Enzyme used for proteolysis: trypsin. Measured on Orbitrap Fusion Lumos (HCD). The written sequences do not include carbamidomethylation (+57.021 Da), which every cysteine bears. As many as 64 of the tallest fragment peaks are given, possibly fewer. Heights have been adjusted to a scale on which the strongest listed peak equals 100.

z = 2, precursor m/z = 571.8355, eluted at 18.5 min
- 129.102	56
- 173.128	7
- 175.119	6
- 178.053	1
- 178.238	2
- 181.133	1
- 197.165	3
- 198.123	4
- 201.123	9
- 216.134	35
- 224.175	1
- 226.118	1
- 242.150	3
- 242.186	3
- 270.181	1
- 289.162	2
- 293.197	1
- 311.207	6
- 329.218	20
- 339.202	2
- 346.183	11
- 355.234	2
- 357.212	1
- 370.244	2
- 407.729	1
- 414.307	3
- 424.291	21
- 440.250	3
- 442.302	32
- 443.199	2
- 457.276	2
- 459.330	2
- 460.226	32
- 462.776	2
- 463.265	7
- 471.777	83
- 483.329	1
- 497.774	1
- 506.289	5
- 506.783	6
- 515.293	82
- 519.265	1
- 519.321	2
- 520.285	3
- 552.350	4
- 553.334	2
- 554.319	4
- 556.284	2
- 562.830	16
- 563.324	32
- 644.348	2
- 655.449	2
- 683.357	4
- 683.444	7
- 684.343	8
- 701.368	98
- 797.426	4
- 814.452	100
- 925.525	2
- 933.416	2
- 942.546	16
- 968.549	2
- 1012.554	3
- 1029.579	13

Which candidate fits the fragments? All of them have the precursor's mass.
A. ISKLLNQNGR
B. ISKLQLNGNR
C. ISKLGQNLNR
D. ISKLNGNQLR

ISKLQLNGNR, candidate B. Matched b and y ion counts: 13 for A, 16 for B, 14 for C and 12 for D.

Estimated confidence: 99%
Assignments:
m/z 814.45: y(7)
m/z 701.37: y(6)
m/z 471.78: y(8)^2+
m/z 515.29: y(9)^2+
m/z 216.13: int SK
m/z 460.23: y(4)
m/z 442.30: b(4)
m/z 563.32: prec-17^2+
m/z 424.29: b(4)-18
m/z 329.22: b(3)
m/z 562.83: prec-18^2+
m/z 942.55: y(8)
m/z 1029.58: y(9)
m/z 346.18: y(3)
m/z 201.12: b(2)
m/z 684.34: y(6)-17
m/z 173.13: a(2)
m/z 463.27: y(8)-17^2+
m/z 683.44: b(6)
m/z 506.78: y(9)-17^2+
m/z 175.12: y(1)
m/z 311.21: b(3)-18
m/z 506.29: y(9)-18^2+
m/z 198.12: int SK-18
m/z 797.43: y(7)-17
m/z 552.35: b(5)-18
m/z 414.31: a(4)
m/z 242.15: int LQ
m/z 1012.55: y(9)-17
m/z 242.19: int KL
m/z 553.33: b(5)-17
m/z 443.20: y(4)-17
m/z 556.28: y(5)-17
m/z 355.23: int LQL
m/z 457.28: int SKLQ
m/z 289.16: y(2)
m/z 925.53: y(8)-17
m/z 370.24: int KLQ
m/z 968.55: b(9)
m/z 655.45: a(6)
m/z 407.73: y(7)^2+
m/z 483.33: int KLQL